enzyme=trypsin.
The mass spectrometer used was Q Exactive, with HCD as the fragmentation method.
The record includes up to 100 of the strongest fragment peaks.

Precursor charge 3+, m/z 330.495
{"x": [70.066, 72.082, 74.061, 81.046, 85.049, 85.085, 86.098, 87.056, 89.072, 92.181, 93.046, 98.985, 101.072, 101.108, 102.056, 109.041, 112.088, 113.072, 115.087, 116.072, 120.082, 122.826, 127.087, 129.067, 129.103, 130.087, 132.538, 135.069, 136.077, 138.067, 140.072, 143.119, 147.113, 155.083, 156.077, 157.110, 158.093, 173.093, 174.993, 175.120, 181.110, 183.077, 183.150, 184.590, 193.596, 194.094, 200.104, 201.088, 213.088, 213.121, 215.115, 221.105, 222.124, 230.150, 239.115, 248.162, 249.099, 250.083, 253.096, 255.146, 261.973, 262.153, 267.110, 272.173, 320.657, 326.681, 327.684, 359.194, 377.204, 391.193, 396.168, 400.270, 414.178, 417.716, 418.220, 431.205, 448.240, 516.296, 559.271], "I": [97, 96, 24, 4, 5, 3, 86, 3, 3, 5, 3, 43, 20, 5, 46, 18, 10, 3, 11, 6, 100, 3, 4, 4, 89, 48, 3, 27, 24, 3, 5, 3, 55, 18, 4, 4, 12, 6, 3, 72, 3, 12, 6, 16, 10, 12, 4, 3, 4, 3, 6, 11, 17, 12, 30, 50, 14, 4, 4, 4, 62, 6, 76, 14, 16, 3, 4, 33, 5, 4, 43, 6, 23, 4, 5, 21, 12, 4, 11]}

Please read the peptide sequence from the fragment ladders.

A precursor at m/z 330.495 with charge 3+ means a neutral mass of 988.463 Da.

Reading from the C-terminal end, the y series starts at water plus a proton (19.018):
y1 147.113: +128.095 = K
y2 248.162: +101.049 = T
y3 377.204: +129.042 = E
y4 448.240: +71.036 = A
MH+ minus the last y ion: 541.23 = a stretch of undetermined residues

Reading from the N-terminal end, the b series starts at a proton (1.007):
b2 267.110: +266.103 = a gap, perhaps E + H
b3 414.178: +147.068 = F

Between the cleavages of b 414.178 and y 448.240, by the precursor mass: 128.06 = Q

That gives (266.103 Da)FQAETK; these steps do not settle the rest.

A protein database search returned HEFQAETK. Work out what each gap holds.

- HE: calculated 266.102, observed 266.103
Its calculated mass is 988.461 Da, and the precursor gives 988.463.

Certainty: very strong
Identified fragments: 147.11 y1 +K, 74.06 y1++, 248.16 y2 +T, 377.20 y3 +E, 448.24 y4 +A, 267.11 b2 +HE, 414.18 b3 +F, 129.10 y1-H2O, 130.09 y1-NH3, 230.15 y2-H2O, 116.07 y2-NH3++, 359.19 y3-H2O, 559.27 y5-NH3, 249.10 b2-H2O, 396.17 b3-H2O, 239.12 a2, 101.07 imm(Q), 101.11 imm(K), 102.06 imm(E), 120.08 imm(F)